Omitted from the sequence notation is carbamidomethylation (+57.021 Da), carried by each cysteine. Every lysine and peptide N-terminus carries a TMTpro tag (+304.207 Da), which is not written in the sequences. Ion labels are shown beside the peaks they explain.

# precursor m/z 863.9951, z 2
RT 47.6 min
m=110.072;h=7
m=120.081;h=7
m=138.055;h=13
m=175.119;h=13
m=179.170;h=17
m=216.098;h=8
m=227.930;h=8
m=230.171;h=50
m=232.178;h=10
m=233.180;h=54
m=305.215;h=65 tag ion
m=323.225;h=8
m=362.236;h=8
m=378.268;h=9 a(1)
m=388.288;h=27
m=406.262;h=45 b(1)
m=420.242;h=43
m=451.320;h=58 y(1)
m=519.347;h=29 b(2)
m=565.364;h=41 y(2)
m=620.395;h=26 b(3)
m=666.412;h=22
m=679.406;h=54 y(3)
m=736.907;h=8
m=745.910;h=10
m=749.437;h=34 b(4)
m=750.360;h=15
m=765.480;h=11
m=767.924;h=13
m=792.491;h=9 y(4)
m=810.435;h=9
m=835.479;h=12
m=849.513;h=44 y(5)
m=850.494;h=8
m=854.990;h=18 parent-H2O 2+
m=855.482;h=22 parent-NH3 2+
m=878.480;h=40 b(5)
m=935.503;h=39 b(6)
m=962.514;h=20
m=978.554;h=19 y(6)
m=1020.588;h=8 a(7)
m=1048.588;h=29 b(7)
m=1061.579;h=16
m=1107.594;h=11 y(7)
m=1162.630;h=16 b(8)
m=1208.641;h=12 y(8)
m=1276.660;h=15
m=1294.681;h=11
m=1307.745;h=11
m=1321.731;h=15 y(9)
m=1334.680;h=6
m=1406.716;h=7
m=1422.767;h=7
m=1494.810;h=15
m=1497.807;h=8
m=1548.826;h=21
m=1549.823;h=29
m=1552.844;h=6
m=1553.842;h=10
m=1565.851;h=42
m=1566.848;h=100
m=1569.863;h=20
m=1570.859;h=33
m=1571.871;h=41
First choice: TLTEEGINNK
Probability: 99%
Chemical formula: C62[13C]14H129N15[15N]4O25
Matched intensity: 45%
Bonds covered: 9 of 9
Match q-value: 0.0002
Protein match: Cingulin-like protein 1 (CGNL1, Q0VF96)
Protein's organism: Homo sapiens

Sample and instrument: Sample conditions: organism: Homo sapiens; influenza A virus; strain: A549; material: cells; fraction: F14. Proteins were digested with trypsin. The data were collected using HCD fragmentation.